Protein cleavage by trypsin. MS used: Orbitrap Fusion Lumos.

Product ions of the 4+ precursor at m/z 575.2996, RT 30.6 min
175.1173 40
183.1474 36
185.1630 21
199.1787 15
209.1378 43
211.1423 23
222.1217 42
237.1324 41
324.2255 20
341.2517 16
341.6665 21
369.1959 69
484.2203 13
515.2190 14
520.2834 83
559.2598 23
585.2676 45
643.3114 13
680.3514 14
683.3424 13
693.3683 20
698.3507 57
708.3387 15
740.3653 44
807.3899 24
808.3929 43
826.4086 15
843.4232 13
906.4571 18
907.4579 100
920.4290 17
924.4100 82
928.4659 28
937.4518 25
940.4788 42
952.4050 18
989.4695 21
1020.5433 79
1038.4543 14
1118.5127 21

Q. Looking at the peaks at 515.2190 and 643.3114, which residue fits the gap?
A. The residue matching the gap of 128.0924 is lysine (K), residue mass 128.0950.

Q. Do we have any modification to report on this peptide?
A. None to report.

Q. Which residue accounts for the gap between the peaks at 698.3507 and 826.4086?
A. The gap amounts to 128.0579; the matching residue is glutamine (Q) at residue mass 128.0586.

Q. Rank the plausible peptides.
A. HVYDKTPILIEYQITDHGR
Match probability: 99%

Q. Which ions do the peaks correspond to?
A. y1 (175.1173), a2 (209.1378), b2 (237.1324), int PIL (324.2255), y3 (369.1959), y4 (484.2203), b4 (515.2190), y5 (585.2676), b5 (643.3114), y6 (698.3507), y7-H2O (808.3929), y7 (826.4086), y8 (989.4695), y9 (1118.5127)

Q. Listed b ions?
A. b2, b4 and b5.

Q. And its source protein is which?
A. Transcriptional regulator, HxlR family (Fjoh_3103, A5FF94), residues 72 to 90.